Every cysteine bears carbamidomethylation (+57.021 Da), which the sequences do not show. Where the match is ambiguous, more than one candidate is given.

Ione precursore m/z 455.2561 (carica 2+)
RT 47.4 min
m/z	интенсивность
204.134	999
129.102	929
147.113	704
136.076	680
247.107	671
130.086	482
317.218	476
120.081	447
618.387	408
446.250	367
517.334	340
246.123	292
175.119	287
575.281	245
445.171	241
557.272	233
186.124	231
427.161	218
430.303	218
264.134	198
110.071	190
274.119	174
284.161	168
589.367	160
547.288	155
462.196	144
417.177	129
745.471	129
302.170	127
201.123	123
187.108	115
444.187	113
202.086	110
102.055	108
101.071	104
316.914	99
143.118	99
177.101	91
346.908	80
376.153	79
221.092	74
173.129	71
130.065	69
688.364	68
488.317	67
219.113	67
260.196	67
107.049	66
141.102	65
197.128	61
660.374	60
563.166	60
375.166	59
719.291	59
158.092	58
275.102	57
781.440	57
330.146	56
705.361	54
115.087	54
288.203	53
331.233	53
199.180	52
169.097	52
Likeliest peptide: QYTSLLGK
Est. probability: 0.99
Modified residues: none
Elemental formula: C41H68N10O13
Monoisotopic mass: 908.4967 Da
Explained intensity: 60%
Bond coverage: 7 of 7
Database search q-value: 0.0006
Protein: Diablo IAP-binding mitochondrial protein (DIABLO, Q9NR28)
Residues: 116-123
Observed mass: 908.498 Da
Order not fixed by the main ion series: none
Interpreted peaks: a(1) (101.071), y(1)-H2O (129.102), y(1)-NH3 (130.086), Y immonium (136.076), y(1) (147.113), internal SL-CO (173.129), y(2)-H2O (186.124), y(2)-NH3 (187.108), internal SL (201.123), y(2) (204.134), a(2) (264.134), b(2)-H2O (274.119), b(2)-NH3 (275.102), internal TSL-H2O (284.161), internal TSL (302.170), y(3) (317.218), b(3)-H2O (375.166), b(3)-NH3 (376.153), y(4) (430.303), precursor-H2O(2+) (446.250), b(4)-H2O (462.196), y(5) (517.334), b(5)-H2O (575.281), y(6) (618.387), b(6)-H2O (688.364), y(7) (781.440)

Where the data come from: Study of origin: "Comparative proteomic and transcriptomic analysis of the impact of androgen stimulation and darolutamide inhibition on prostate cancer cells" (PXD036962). Sample: Homo sapiens. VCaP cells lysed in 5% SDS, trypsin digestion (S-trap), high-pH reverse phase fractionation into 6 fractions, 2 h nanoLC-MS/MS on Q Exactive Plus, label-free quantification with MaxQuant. Experimental condition: strain: VCaP; material: prostate cancer cell line. enzyme=trypsin. Instrument and fragmentation method: Q Exactive Plus, HCD.